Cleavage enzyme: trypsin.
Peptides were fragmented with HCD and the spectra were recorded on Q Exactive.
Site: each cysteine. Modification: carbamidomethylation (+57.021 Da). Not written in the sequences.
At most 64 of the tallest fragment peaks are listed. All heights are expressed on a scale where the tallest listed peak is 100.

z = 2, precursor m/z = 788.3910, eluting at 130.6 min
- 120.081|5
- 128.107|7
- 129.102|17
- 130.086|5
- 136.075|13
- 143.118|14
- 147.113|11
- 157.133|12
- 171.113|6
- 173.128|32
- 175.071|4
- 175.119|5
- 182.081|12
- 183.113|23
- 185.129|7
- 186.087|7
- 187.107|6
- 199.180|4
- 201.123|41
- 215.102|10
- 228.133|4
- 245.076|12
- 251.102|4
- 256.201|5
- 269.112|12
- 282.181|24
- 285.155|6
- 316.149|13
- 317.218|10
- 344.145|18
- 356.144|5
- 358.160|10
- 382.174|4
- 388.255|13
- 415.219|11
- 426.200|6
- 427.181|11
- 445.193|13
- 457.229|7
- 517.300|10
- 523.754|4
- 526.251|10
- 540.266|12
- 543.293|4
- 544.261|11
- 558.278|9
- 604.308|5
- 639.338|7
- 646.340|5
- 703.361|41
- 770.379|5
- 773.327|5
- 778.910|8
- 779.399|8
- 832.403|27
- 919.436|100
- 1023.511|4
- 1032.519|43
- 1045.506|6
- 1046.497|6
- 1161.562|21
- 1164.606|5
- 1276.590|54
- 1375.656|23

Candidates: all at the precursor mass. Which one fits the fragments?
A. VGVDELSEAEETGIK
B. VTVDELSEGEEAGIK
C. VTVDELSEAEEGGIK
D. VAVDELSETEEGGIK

B

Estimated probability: 99%
Peak annotations:
* 129.102 = y(1)-H2O
* 130.086 = y(1)-NH3
* 143.118 = int(GI-CO)
* 147.113 = y(1)
* 171.113 = int(GI)
* 173.128 = a(2)
* 183.113 = b(2)-H2O
* 187.107 = int(VD-CO)
* 201.123 = b(2)
* 215.102 = int(VD)
* 245.076 = int(DE)
* 282.181 = b(3)-H2O
* 316.149 = int(TVD)
* 317.218 = y(3)
* 344.145 = int(VDE)
* 358.160 = int(DEL)
* 388.255 = y(4)
* 415.219 = b(4)
* 445.193 = int(TVDE)
* 457.229 = int(VDEL)
* 517.300 = y(5)
* 526.251 = b(5)-H2O
* 544.261 = b(5)
* 639.338 = b(6)-H2O
* 646.340 = y(6)
* 703.361 = y(7)
* 832.403 = y(8)
* 919.436 = y(9)
* 1032.519 = y(10)
* 1161.562 = y(11)
* 1276.590 = y(12)
* 1375.656 = y(13)